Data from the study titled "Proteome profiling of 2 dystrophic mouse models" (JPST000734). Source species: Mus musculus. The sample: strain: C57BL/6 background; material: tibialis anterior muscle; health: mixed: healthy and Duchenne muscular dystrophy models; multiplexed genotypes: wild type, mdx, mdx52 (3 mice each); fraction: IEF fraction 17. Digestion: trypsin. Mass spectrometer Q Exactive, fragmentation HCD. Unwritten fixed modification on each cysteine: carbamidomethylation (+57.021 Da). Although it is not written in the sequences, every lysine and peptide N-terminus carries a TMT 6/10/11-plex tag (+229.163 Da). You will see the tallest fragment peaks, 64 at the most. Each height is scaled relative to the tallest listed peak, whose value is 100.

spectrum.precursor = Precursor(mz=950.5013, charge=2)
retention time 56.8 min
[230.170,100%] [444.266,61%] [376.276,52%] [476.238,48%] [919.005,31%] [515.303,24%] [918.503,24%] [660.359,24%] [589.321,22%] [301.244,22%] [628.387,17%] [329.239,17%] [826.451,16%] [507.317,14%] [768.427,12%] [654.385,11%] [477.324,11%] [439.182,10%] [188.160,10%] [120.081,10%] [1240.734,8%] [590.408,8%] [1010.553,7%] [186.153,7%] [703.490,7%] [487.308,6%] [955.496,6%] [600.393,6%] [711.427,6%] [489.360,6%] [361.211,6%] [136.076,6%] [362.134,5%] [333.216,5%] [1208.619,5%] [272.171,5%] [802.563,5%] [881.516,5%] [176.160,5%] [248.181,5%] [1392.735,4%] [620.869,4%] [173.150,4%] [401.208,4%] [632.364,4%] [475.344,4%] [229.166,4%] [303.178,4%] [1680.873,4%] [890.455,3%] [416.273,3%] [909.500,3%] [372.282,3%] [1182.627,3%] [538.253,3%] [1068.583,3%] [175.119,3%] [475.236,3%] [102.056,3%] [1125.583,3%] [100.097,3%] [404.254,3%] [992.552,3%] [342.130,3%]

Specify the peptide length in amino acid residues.
12 residues.

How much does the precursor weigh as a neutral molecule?
1898.988 Da, obtained as 2 × (m/z − 1.00728).

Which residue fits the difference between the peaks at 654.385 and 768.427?
Measured gap 114.042 versus residue mass 114.043: a match to asparagine (N).

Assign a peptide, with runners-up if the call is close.
VDALM(ox)DEINFMK
Probability: 0.99

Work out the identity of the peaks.
230.170 is intact tag; 444.266 is b2; 376.276 is y1; 919.005 is precursor-CH4SO^2 isotope; 515.303 is b3; 918.503 is precursor-CH4SO^2; 301.244 is a1; 628.387 is b4; 329.239 is b1; 826.451 is b6-CH4SO; 507.317 is y2; 768.427 is y4; 654.385 is y3; 120.081 is imm. F; 1010.553 is y6; 487.308 is a3; 955.496 is b7-CH4SO; 600.393 is a4; 711.427 is b5-CH4SO; 1208.619 is y8-CH4SO; 881.516 is y5; 1392.735 is y10-CH4SO; 890.455 is b6; 416.273 is a2; 1182.627 is b9-CH4SO; 1068.583 is b8-CH4SO; 102.056 is imm. E; 1125.583 is y7; 992.552 is y6-H2O

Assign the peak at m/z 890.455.
mz=890.455; ion=b6; description=the first 6 residues (VDALMD), charge 1+